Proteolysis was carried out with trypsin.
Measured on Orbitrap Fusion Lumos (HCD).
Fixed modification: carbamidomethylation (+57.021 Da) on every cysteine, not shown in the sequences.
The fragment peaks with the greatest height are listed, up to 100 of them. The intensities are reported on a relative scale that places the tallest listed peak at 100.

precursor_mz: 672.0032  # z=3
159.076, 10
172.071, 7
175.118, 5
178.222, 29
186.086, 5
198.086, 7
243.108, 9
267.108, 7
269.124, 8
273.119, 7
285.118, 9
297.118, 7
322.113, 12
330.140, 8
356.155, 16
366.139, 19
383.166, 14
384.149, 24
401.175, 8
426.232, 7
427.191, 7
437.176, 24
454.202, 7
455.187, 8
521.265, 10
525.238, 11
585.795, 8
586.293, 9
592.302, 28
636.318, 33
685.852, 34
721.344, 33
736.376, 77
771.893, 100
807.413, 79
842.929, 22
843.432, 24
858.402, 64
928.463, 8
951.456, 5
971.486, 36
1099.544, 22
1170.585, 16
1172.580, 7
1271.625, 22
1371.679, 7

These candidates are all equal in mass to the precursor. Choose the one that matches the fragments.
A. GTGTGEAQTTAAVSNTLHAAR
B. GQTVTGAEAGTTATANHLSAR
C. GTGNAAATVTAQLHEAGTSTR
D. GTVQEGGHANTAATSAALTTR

Candidate C.

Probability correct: 0.99
Marked peaks: 159.076 is b2 | 172.071 is internal GN | 175.118 is y1 | 186.086 is internal NA | 198.086 is b3-H2O | 243.108 is internal GNA | 267.108 is internal HE | 273.119 is internal TGN | 330.140 is b4 | 383.166 is b5-H2O | 384.149 is b5-NH3 | 401.175 is b5 | 454.202 is b6-H2O | 455.187 is b6-NH3 | 521.265 is y5 | 525.238 is b7-H2O | 585.795 is y11(2+) | 586.293 is y11(2+) M+1 | 592.302 is y6 | 636.318 is y12(2+) | 685.852 is y13(2+) | 721.344 is y7 | 736.376 is y14(2+) | 771.893 is y15(2+) | 807.413 is y16(2+) | 842.929 is y17(2+) | 843.432 is y17(2+) M+1 | 858.402 is y8 | 928.463 is y19(2+) | 971.486 is y9 | 1099.544 is y10 | 1170.585 is y11 | 1271.625 is y12